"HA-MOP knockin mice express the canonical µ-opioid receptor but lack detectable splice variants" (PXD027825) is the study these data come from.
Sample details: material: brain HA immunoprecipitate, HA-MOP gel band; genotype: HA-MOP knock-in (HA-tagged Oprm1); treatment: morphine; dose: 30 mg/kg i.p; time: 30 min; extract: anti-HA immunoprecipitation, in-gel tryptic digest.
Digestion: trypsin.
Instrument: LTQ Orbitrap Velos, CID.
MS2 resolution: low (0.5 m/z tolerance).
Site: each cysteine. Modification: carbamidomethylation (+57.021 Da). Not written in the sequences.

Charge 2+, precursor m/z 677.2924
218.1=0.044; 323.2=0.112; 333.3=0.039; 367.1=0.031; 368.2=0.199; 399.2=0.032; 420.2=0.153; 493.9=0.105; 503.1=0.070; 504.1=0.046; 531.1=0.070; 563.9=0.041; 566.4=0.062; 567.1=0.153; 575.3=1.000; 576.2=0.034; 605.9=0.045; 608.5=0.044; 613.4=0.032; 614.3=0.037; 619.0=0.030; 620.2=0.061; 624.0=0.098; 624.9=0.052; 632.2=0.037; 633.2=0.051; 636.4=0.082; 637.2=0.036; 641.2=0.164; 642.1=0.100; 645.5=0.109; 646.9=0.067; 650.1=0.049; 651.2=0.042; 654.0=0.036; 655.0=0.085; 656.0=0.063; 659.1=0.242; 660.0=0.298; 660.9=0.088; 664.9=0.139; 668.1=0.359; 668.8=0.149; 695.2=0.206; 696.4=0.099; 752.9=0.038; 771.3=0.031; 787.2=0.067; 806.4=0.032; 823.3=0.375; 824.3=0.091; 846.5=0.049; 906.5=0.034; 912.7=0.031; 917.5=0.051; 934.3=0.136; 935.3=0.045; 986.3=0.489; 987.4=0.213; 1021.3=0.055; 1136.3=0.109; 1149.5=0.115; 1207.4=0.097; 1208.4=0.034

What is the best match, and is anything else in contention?
GFYYQQM(+15.99)SDAK
Certainty: 0.99
Could also be: none found

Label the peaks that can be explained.
575.3: y9 2+
986.3: y8
823.3: y7
668.1: prec-H2O 2+
659.1: b5
987.4: y8 M+1
695.2: y6
368.2: b3
641.2: b5-H2O
567.1: y5
420.2: y4
934.3: b7
1149.5: y9
1136.3: b9
493.9: y8 2+
696.4: y6 M+1
1207.4: b10
824.3: y7 M+1
503.1: a4
531.1: b4
787.2: b6
1021.3: b8
935.3: b7 M+1
218.1: y2
1208.4: b10 M+1

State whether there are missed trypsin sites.
No, none.